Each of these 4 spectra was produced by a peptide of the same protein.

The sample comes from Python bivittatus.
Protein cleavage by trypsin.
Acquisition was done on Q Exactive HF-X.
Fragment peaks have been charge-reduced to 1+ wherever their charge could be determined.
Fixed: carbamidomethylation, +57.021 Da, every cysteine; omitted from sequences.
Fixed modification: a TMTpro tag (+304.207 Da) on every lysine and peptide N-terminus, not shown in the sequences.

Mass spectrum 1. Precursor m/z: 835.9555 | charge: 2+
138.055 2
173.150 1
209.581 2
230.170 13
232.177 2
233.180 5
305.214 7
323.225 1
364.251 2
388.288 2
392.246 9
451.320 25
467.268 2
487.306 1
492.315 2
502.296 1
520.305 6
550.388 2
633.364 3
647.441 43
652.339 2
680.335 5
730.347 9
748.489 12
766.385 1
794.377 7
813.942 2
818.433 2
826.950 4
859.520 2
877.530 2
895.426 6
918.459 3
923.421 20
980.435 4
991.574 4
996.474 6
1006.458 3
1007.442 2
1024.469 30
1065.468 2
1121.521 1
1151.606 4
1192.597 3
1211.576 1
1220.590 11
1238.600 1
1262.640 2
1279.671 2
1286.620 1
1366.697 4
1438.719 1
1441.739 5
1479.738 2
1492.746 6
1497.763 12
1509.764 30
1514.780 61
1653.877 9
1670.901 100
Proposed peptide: SQCNETPVK
Assignment confidence: 99%
Assignments: 305.21 tag ion | 364.25 a1 | 392.25 b1 | 451.32 y1 | 492.32 a2 | 502.30 b2-H2O | 520.31 b2 | 550.39 y2 | 647.44 y3 | 652.34 a3 | 680.34 b3 | 748.49 y4 | 766.39 a4 | 794.38 b4 | 826.95 precursor-H2O(2+) | 859.52 y5-H2O | 877.53 y5 | 895.43 a5 | 923.42 b5 | 991.57 y6 | 996.47 a6 | 1006.46 b6-H2O | 1007.44 b6-NH3 | 1024.47 b6 | 1121.52 b7 | 1151.61 y7 | 1192.60 a8 | 1220.59 b8 | 1262.64 y8-NH3 | 1279.67 y8 | 1670.90 precursor

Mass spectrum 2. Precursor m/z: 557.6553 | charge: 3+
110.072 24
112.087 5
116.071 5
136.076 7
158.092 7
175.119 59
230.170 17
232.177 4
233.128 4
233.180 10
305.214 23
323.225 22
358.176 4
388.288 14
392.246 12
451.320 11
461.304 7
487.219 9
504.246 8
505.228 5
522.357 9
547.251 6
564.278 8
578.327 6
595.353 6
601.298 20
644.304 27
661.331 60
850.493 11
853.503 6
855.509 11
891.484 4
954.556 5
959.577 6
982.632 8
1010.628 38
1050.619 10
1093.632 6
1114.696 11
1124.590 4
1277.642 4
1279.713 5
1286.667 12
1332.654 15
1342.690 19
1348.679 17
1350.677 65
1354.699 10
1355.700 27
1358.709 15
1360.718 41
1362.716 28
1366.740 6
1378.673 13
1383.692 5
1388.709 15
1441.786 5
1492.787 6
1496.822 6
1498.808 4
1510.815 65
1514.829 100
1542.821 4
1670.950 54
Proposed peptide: SWKPPYER
Assignment confidence: 99%
Assignments: 112.09 imm. R-NH3 | 136.08 imm. Y | 158.09 y1-NH3 | 175.12 y1 | 305.21 tag ion | 358.18 internal-PPY | 392.25 b1 | 487.22 internal-PPYE | 547.25 y4-NH3 | 564.28 y4 | 578.33 b2 | 644.30 y5-NH3 | 661.33 y5 | 982.63 a3 | 1010.63 b3 | 1093.63 y6 | 1279.71 y7 | 1670.95 precursor

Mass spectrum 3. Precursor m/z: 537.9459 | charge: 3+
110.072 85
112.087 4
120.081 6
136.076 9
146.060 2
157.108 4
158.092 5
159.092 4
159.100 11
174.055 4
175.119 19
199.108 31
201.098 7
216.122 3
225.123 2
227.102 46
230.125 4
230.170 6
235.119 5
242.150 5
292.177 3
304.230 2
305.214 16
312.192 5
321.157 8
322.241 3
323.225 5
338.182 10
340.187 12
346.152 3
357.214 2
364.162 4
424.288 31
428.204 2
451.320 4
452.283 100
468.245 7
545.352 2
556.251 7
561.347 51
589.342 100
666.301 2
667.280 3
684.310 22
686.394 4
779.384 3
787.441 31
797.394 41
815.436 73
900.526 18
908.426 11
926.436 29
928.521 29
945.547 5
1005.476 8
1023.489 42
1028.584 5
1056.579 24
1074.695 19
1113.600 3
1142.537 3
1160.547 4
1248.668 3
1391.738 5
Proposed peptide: FHPEIQW[+31.9898]YR
Assignment confidence: 90%
Assignments: 110.07 imm. H | 112.09 imm. R-NH3 | 120.08 imm. F | 136.08 imm. Y | 157.11 y1-H2O | 158.09 y1-NH3 | 159.09 imm. W | 175.12 y1 | 199.11 internal-PE-CO | 227.10 internal-PE | 235.12 internal-HP | 242.15 internal-IQ | 305.21 tag ion | 321.16 y2-NH3 | 338.18 y2 | 340.19 internal-PEI | 346.15 internal-HPE-H2O | 364.16 internal-HPE | 424.29 a1 | 452.28 b1 | 468.25 internal-PEIQ | 556.25 y3 | 561.35 a2 | 589.34 b2 | 666.30 y4-H2O | 667.28 y4-NH3 | 684.31 y4 | 686.39 b3 | 787.44 a4 | 797.39 y5 | 815.44 b4 | 900.53 a5 | 908.43 y6-H2O | 926.44 y6 | 928.52 b5 | 1005.48 y7-H2O | 1023.49 y7 | 1028.58 a6 | 1056.58 b6 | 1142.54 y8-H2O | 1160.55 y8

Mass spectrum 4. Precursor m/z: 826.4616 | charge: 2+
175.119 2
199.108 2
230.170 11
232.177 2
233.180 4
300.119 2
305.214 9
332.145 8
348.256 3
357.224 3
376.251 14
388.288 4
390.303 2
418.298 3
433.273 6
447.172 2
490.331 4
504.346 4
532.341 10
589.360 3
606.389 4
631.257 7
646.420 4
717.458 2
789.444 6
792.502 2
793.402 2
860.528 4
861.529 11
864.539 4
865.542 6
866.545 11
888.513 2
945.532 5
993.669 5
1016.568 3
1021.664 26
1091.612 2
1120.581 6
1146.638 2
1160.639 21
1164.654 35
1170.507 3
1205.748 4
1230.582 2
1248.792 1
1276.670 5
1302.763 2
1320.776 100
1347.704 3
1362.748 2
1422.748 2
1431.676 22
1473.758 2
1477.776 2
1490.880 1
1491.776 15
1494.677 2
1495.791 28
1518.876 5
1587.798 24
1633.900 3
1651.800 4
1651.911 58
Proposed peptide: AGVGKPSDPTD
Assignment confidence: 99%
Assignments: 300.12 internal-PSD | 305.21 tag ion | 332.15 y3 | 348.26 a1 | 376.25 b1 | 433.27 b2 | 447.17 y4 | 504.35 a3 | 532.34 b3 | 589.36 b4 | 631.26 y6 | 646.42 internal-GVGK | 993.67 a5 | 1021.66 b5 | 1120.58 y8 | 1205.75 b7 | 1276.67 y10 | 1302.76 b8-H2O | 1320.78 b8 | 1490.88 a10 | 1518.88 b10 | 1651.91 precursor

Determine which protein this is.
Myomesin-1-like (LOC103061972, A0A9F2QWU4).

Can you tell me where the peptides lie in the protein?
FHPEIQWYR (423-431), SQCNETPVK (543-551), SWKPPYER (643-650), AGVGKPSDPTD (1117-1127).

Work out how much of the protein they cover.
37 of 1332 amino acid residues (3%).